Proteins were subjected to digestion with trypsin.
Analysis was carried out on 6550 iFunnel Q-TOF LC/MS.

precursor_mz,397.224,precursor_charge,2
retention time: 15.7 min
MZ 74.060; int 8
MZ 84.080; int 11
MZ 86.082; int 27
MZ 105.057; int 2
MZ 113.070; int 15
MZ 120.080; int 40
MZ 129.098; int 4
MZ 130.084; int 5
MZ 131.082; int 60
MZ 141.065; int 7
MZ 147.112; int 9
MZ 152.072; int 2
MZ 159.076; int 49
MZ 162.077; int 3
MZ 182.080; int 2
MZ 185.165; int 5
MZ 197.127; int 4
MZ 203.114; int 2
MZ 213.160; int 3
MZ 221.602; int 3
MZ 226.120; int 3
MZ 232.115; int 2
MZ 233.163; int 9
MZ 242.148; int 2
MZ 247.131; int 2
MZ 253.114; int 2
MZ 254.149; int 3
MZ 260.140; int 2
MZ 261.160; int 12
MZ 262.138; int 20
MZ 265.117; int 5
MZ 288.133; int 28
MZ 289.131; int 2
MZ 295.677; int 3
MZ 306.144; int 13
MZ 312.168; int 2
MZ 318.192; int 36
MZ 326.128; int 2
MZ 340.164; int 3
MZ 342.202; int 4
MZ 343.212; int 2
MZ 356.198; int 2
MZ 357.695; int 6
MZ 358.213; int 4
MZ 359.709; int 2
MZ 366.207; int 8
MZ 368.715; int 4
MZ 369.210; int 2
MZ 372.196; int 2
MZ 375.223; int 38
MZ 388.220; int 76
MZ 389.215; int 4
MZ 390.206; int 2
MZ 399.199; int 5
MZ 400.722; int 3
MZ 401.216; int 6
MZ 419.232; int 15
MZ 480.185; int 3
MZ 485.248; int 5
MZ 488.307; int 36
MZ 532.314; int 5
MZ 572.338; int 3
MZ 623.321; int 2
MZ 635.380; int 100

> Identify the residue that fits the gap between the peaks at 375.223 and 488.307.
The interval measures 113.084 and matches leucine or isoleucine (L/I), residue mass 113.084.

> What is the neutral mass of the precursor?
792.433 Da, the result of (m/z minus 1.00728) times 2.

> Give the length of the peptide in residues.
The peptide is 7 residues long.

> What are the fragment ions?
147.112 (y1 +K), 262.138 (y2 +D), 375.223 (y3 +I), 488.307 (y4 +L), 635.380 (y5 +F), 318.192 (y5++), 368.715 (y6++ +T), 159.076 (b2 +GT), 306.144 (b3 +F), 419.232 (b4 +L), 532.314 (b5 +I), 130.084 (y1-NH3), 359.709 (y6-H2O++), 141.065 (b2-H2O), 288.133 (b3-H2O), 401.216 (b4-H2O), 131.082 (a2), 388.220 (p-H2O++), 233.163 (internal FL-CO), 261.160 (internal FL), 342.202 (internal LID), 74.060 (imm(T)), 84.080 (imm(K-NH3)), 120.080 (imm(F))

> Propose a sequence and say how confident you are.
GTFLIDK
ID confidence: 0.99

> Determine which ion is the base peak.
For m/z 635.380, the assignment is y5: the last 5 residues (FLIDK), charge 1+.

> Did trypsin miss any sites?
The peptide contains none.

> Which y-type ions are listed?
y1, y2, y3, y4, y5 and y6.